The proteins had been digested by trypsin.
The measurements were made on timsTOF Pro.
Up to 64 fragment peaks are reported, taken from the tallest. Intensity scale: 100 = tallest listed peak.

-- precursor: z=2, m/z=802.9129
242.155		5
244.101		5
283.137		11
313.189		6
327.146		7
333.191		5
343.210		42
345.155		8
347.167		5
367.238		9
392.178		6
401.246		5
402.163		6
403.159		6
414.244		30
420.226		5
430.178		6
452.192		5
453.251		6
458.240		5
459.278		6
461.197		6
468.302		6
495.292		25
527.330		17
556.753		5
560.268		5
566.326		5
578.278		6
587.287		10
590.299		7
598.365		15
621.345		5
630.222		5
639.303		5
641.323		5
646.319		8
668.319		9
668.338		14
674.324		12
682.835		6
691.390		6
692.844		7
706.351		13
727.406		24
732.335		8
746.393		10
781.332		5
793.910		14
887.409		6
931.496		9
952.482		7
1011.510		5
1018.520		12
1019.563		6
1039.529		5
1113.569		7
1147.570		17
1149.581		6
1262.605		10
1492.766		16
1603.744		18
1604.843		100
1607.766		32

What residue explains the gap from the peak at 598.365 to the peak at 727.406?
The step is 129.041; glutamate (E) has residue mass 129.043 and matches it.

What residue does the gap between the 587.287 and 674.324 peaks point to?
The difference is 87.037, which corresponds to serine (S), residue mass 87.032.

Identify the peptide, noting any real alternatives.
- ALC(cam)LESGFEALAPAR (very high, 99%)

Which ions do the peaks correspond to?
b3-H2O 327.146, y3 343.210, b3 345.155, y4 414.244, b4 458.240, y5 527.330, b5 587.287, y6 598.365, a6 646.319, b6 674.324, y7 727.406, precursor-H2O^2 793.910, y9 931.496, y10 1018.520, y11 1147.570, b12 1262.605
Likely interfering peptide: IPNAVASVFTGGASWK (2+, m/z 802.92): y2 333.191, y3 420.226, b5 495.292, b6 566.326, y7 706.351, y9 952.482